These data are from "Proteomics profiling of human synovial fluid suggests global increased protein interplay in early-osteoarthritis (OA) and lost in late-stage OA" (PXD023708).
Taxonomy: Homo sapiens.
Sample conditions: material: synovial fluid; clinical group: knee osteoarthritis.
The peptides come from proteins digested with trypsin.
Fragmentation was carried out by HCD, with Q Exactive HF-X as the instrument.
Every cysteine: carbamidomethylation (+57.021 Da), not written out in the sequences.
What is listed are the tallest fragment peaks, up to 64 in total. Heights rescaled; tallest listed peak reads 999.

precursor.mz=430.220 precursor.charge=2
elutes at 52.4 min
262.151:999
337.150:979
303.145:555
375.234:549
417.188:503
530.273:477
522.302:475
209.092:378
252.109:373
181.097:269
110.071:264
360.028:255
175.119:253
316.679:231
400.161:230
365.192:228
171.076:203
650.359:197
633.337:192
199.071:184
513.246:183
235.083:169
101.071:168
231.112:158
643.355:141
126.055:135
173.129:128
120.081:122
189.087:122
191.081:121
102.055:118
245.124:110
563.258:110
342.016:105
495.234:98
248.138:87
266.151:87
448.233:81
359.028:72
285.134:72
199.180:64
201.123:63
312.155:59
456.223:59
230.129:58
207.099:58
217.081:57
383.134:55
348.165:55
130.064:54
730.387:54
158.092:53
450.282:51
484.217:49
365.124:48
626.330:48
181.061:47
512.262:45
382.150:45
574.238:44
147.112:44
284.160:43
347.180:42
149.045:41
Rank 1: ESLLNHF - 99%
Elemental formula: C39H58N10O12
Calculated monoisotopic mass: 858.4236 Da
Neutral mass: 858.425 Da
Peak labels: 303.145 -> y2 | 417.188 -> y3 | 530.273 -> y4 | 643.355 -> y5 | 730.387 -> y6 | 217.081 -> b2 | 285.134 -> y2-H2O | 400.161 -> y3-NH3 | 512.262 -> y4-H2O | 513.246 -> y4-NH3 | 626.330 -> y5-NH3 | 199.071 -> b2-H2O | 312.155 -> b3-H2O | 102.055 -> a1 | 189.087 -> a2 | 365.192 -> internal LNH | 110.071 -> imm(H) | 120.081 -> imm(F)